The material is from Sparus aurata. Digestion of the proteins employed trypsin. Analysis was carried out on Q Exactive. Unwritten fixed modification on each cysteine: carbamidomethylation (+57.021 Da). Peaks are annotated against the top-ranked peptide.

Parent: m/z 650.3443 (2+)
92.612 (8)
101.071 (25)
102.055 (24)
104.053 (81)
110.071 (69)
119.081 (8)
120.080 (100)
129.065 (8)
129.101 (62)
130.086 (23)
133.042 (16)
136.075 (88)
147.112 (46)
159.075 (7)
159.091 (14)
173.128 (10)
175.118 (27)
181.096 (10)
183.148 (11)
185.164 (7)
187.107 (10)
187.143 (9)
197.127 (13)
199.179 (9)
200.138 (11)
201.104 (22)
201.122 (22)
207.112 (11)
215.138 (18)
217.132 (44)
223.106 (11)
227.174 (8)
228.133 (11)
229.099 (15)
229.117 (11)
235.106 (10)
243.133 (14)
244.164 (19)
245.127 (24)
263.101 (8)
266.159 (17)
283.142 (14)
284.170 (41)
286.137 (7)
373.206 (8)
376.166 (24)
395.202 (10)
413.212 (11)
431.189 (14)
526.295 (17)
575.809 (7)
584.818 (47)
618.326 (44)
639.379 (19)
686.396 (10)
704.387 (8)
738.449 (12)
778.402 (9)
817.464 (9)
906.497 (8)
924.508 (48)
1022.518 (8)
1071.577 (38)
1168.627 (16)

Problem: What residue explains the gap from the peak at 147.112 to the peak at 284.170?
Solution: The gap amounts to 137.058; the matching residue is histidine (H) at residue mass 137.059.

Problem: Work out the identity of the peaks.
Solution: 147.112 -> y1 | 284.170 -> y2 | 413.212 -> y3 | 526.295 -> y4 | 639.379 -> y5 | 738.449 -> y6 | 924.508 -> y8 | 1071.577 -> y9 | 1168.627 -> y10 | 584.818 -> y10++ | 229.099 -> b2 | 376.166 -> b3 | 129.101 -> y1-H2O | 130.086 -> y1-NH3 | 266.159 -> y2-H2O | 395.202 -> y3-H2O | 906.497 -> y8-H2O | 575.809 -> y10-H2O++ | 201.104 -> a2 | 199.179 -> int. LL-CO | 201.122 -> int. EV-CO | 215.138 -> int. LE-CO | 217.132 -> int. PF-CO | 227.174 -> int. LL | 229.117 -> int. EV | 243.133 -> int. LE | 245.127 -> int. PF | 286.137 -> int. GEV | 431.189 -> int. PFGE | 102.055 -> immonium E | 104.053 -> immonium M | 110.071 -> immonium H | 120.080 -> immonium F

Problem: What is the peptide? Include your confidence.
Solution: MPFGEVLLEHK - 0.99

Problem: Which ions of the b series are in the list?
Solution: b2 and b3.

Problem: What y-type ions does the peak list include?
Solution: y1, y2, y3, y4, y5, y6, y8, y9 and y10.